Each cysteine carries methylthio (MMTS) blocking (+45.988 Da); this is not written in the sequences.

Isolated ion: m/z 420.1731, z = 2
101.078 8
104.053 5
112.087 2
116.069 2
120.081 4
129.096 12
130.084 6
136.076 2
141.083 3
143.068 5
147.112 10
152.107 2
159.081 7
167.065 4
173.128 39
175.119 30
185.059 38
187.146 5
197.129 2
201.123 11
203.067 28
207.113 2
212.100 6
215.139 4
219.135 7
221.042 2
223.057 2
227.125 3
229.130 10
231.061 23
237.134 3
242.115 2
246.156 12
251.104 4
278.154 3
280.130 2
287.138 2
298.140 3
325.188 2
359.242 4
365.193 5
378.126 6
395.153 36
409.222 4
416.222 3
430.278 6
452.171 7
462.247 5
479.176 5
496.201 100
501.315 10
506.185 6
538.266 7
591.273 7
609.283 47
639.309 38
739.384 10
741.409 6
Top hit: DDLTCAR
Confidence in the match: 99%
Alternative assignments: n/a
Measured neutral mass: 838.332 Da | Order taken from the database: none
Assignments:
- y4, 496.201
- y5, 609.283
- y3, 395.153
- y1, 175.119
- a2, 203.067
- b2, 231.061
- y2, 246.156
- y2-NH3, 229.130
- y5-H2O, 591.273
- y3-NH3, 378.126
- y4-NH3, 479.176
- internal LT, 215.139
- immonium R-NH3, 112.087
- internal CA, 221.042
- internal LT-H2O, 197.129

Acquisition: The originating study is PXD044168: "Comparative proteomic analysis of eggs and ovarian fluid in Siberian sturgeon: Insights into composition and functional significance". This one is from Acipenser baerii. The protease here was trypsin. Data acquired on Orbitrap Exploris 480.